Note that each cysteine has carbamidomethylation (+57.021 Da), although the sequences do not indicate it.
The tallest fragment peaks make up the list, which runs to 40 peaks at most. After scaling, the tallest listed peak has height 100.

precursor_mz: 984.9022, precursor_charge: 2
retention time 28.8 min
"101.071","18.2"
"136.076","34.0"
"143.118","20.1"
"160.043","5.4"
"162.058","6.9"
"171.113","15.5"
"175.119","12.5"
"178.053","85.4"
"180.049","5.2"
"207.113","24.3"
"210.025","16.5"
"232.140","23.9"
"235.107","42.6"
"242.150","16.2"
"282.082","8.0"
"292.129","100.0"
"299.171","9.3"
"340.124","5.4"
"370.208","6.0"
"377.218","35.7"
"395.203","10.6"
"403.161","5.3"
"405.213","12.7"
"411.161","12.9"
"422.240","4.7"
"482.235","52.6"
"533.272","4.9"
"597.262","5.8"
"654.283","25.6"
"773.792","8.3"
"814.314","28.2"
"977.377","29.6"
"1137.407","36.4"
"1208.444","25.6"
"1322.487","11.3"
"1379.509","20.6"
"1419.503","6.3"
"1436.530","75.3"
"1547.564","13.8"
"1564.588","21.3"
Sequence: YAGLQGGNACYCGDSYGR, very high
Modifications: only the fixed ones
Explained intensity: 83%
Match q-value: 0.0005
Assigned peaks: 101.071 is Imm-Q | 136.076 is Imm-Y | 143.118 is int. GL-CO | 171.113 is int. GL | 175.119 is y_1 | 207.113 is a_2 | 232.140 is y_2 | 235.107 is b_2 | 242.150 is int. LQ | 292.129 is b_3 | 299.171 is int. GLQ | 370.208 is int. AGLQ | 377.218 is a_4 | 395.203 is y_3 | 405.213 is b_4 | 482.235 is y_4 | 533.272 is b_5 | 597.262 is y_5 | 654.283 is y_6 | 773.792 is y_14-H2O++ | 814.314 is y_7 | 977.377 is y_8 | 1137.407 is y_9 | 1208.444 is y_10 | 1322.487 is y_11 | 1379.509 is y_12 | 1419.503 is y_13-NH3 | 1436.530 is y_13 | 1547.564 is y_14-NH3 | 1564.588 is y_14

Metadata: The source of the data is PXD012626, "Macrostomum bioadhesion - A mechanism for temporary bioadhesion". The sample analysed here came from Macrostomum lignano. Sample conditions: strain: DV1; material: adhesive footprints. Protein digestion was performed with trypsin. Measured on Q Exactive (HCD).